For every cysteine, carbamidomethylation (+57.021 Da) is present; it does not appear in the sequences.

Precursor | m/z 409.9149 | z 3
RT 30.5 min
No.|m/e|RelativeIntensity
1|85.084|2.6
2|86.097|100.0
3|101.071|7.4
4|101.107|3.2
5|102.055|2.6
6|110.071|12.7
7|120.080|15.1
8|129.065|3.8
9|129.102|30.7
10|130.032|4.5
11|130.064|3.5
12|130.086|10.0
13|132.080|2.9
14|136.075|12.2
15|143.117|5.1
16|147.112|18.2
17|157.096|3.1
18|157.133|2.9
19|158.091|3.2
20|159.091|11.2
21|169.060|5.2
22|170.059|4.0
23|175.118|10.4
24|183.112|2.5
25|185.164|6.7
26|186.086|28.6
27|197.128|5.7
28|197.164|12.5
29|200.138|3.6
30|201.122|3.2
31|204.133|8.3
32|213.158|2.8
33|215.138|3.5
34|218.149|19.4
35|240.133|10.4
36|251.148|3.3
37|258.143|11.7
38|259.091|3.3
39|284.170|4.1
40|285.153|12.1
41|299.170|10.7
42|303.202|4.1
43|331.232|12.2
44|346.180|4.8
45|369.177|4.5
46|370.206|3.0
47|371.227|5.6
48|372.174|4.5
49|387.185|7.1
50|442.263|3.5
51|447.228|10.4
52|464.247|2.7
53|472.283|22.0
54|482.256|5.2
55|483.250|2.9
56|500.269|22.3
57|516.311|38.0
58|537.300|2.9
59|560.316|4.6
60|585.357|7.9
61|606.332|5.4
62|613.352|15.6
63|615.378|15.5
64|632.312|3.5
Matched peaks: 147.112 = y1, 218.149 = y2, 331.232 = y3, 516.311 = y5, 615.378 = y6, 258.143 = b2, 387.185 = b3, 500.269 = b4, 613.352 = b5, 129.102 = y1-H2O, 130.086 = y1-NH3, 200.138 = y2-H2O, 201.122 = y2-NH3, 442.263 = y4-NH3, 240.133 = b2-H2O, 369.177 = b3-H2O, 482.256 = b4-H2O, 101.107 = a1, 585.357 = a5, 157.096 = internal-VG, 158.091 = internal-GQ-CO, 185.164 = internal-LV-CO, 186.086 = internal-GQ, 213.158 = internal-LV, 259.091 = internal-EE, 285.153 = internal-VGQ, 299.170 = internal-GQI, 370.206 = internal-GQIA, 372.174 = internal-EEL, 86.097 = imm(L/I), 101.071 = imm(Q), 102.055 = imm(E)
Shortlist:
- KEELLVGQIAK | confident
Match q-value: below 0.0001
From protein: Chaperone protein dnaK (dnaK, A0T0H7)
Protein positions: 45-55
Species: Phaeodactylum tricornutum
Precursor neutral mass: 1226.723 Da
Order not fixed by the main ion series: K1-E2, G7-Q8

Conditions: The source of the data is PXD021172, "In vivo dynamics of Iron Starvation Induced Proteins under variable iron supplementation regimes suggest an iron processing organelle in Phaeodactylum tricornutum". The sample is from Phaeodactylum tricornutum. Sample conditions: material: cells. Enzyme: trypsin. The measurements were made on Q Exactive Plus.